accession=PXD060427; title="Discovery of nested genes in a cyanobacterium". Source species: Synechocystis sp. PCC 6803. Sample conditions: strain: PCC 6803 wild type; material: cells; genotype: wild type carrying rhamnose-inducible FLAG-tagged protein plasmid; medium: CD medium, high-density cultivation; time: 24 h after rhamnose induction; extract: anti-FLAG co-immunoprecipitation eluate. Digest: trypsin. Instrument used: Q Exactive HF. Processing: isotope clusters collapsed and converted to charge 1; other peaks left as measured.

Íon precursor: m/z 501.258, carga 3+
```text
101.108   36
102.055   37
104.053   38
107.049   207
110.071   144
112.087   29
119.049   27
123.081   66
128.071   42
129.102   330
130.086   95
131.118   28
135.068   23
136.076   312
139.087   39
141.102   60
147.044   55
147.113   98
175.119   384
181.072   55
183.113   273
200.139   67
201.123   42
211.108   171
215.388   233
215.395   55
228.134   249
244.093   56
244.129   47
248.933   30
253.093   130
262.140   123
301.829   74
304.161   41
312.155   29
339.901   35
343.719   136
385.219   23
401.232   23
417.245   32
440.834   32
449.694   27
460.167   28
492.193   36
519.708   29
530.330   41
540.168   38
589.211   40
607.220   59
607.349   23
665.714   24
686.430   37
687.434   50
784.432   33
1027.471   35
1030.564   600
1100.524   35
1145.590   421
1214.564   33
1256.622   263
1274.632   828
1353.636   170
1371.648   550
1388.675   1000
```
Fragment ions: 102.055 -> imm. E, 112.087 -> imm. R-NH3, 175.119 -> y1+, 200.139 -> a2+, 211.108 -> b2-NH3+, 228.134 -> b2+, 244.093 -> int(NE), 304.161 -> y2+, 343.719 -> y5++, 385.219 -> int(DRL), 401.232 -> y6++, 417.245 -> y3+, 460.167 -> int(NEDT), 530.330 -> y4+, 686.430 -> y5+, 784.432 -> y6-NH3+, 1030.564 -> y8+, 1145.590 -> y9+, 1256.622 -> y10-H2O+, 1274.632 -> y10+, 1371.648 -> y11-NH3+, 1388.675 -> y11+
Candidate sequences:
1. LNEDTQDRLIER | near certain, 99%
Formula: C61H104N20O24 | Theoretical neutral mass: 1500.7532 Da | Matched intensity: 60% | Bonds covered: 10 of 11 | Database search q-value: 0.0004